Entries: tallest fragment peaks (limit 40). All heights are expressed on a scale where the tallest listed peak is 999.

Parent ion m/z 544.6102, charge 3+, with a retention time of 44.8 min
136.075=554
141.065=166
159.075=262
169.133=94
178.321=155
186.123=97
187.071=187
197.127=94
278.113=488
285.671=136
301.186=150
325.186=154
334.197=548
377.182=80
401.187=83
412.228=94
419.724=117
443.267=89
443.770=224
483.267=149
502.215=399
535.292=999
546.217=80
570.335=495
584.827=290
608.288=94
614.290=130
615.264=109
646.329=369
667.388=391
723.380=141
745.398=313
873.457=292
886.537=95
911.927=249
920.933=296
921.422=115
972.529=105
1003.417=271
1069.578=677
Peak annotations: y4 at 412.228 | y5 +A at 483.267 | y6 +Y at 646.329 | y7 +V at 745.398 | y8 +Q at 873.457 | y9 +V at 972.529 | y10 +P at 1069.578 | y10 2+ at 535.292 | y11 2+ +V at 584.827 | y13 2+ +YN at 723.380 | b2 +GE at 187.071 | y2-H2O at 186.123 | b5-NH3 at 546.217 | a2 at 159.075 | internal-VP-CO at 169.133 | internal-VP at 197.127 | internal-YN at 278.113 | internal-PVQ at 325.186 | internal-YNV at 377.182 | Y immonium at 136.075
Putative peptide: GEYNVPVQVYAAHGK - confident, 99%
Mods: none
Mass error: -1.0 ppm
Bond coverage: 9 of 14
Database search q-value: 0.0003
Neutral mass: 1630.809 Da

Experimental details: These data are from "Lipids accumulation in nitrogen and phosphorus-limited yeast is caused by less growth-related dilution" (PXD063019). Organisms in this study: Yarrowia lipolytica and Rhodotorula toruloides. Sample details: strain: IFO0880; material: cells; method: label-free data-dependent acquisition, Orbitrap Fusion Lumos. Peptides were produced with trypsin as the protease. Fragmentation was done with HCD.